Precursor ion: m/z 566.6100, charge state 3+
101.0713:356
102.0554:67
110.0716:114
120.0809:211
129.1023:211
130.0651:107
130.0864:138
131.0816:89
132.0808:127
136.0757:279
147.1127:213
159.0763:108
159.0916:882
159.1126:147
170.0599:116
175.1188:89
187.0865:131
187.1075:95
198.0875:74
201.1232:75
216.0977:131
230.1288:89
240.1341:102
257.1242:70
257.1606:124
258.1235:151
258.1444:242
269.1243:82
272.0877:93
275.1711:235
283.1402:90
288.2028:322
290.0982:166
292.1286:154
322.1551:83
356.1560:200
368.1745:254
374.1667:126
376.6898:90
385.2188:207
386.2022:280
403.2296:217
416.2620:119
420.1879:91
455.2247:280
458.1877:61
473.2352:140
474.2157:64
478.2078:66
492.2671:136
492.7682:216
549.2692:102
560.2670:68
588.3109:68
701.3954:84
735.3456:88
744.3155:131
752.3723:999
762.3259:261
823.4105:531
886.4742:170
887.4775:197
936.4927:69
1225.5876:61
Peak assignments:
y1 147.1127
y2 275.1711
y3 403.2296
y5 752.3723
y5^2 376.6898
y6 823.4105
y7 936.4927
y10 1225.5876
b2 159.0763
b4 374.1667
b5 473.2352
b6 560.2670
b8 762.3259
y1-H2O 129.1023
y1-NH3 130.0864
y2-H2O 257.1606
y2-NH3 258.1444
y3-H2O 385.2188
y3-NH3 386.2022
y4-NH3 549.2692
y5-NH3 735.3456
y5-NH3^2 368.1745
b3-H2O 269.1243
b4-H2O 356.1560
b5-H2O 455.2247
b8-H2O 744.3155
a2 131.0816
int SV-CO 159.1126
int SV 187.1075
int SQ-H2O 198.0875
int SQ 216.0977
int AW-CO 230.1288
int QQ 257.1242
int AW 258.1235
int SSN(deam)-H2O 272.0877
int SSN(deam) 290.0982
int YQ 292.1286
int YQQ 420.1879
int WYQ 478.2078
imm. Q 101.0713
imm. Y 136.0757
imm. W 159.0916
Peptide matches:
1) ASQSVSSN(deam)LAWYQQK, firm, 99%
Modifications: deamidation on N8
Molecular formula: C74H112N20O26
Calculated monoisotopic mass: 1696.8057 Da
Mass error: +1.5 ppm
Residues the ladder does not order: A1-S2, Q3-S4, S7-N8, W11-Y12

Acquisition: Source organism: Homo sapiens. The protease here was trypsin. Dissociation method: HCD.